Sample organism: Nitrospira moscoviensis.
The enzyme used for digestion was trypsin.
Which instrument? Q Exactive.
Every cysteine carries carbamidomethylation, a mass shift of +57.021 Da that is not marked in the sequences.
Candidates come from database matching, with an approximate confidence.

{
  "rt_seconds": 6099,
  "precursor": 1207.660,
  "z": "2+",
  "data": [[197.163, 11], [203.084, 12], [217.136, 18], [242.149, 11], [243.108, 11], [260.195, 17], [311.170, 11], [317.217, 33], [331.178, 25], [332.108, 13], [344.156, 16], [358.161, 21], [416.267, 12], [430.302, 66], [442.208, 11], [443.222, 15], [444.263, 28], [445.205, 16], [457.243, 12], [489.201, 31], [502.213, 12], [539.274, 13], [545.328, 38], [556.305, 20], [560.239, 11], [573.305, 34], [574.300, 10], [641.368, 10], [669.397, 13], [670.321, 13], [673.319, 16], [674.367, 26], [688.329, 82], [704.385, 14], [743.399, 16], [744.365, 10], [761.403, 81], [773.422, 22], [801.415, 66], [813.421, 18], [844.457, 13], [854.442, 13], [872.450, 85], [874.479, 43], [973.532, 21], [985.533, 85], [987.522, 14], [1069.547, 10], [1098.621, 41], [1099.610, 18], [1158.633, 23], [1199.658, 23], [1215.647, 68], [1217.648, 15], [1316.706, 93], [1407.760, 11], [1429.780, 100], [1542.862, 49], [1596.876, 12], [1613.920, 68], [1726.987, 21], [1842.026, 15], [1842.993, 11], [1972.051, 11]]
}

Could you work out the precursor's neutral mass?
First m/z − 1.00728, then × 2: 2413.305 Da.

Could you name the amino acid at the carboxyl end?
K, lysine.

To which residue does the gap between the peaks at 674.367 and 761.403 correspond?
It works out to 87.036, which fits serine (S) (residue mass 87.032).

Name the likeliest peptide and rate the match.
KAMLEDIAILTGGQVISEDLGIK - very strong, 99%

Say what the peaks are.
260.195  y2
317.217  y3
430.302  y4
545.328  y5
674.367  y6
761.403  y7
874.479  y8
1158.633  y11
1215.647  y12
1316.706  y13
1429.780  y14
1542.862  y15
1613.920  y16
1726.987  y17
1842.026  y18
331.178  b3
444.263  b4
573.305  b5
688.329  b6
801.415  b7
872.450  b8
985.533  b9
1098.621  b10
1199.658  b11
743.399  y7-H2O
744.365  y7-NH3
1596.876  y16-NH3
670.321  b6-H2O
854.442  b8-H2O
1069.547  b21-NH3²⁺
416.267  a4
773.422  a7
844.457  a8
203.084  int(AM)
243.108  int(GGQ)
332.108  int(SED)
344.156  int(TGGQ)
358.161  int(LED)
489.201  int(MLED)

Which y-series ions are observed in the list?
y2, y3, y4, y5, y6, y7, y8, y11, y12, y13, y14, y15, y16, y17 and y18.

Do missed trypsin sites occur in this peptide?
1 altogether: after K1.

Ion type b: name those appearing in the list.
b3, b4, b5, b6, b7, b8, b9, b10 and b11.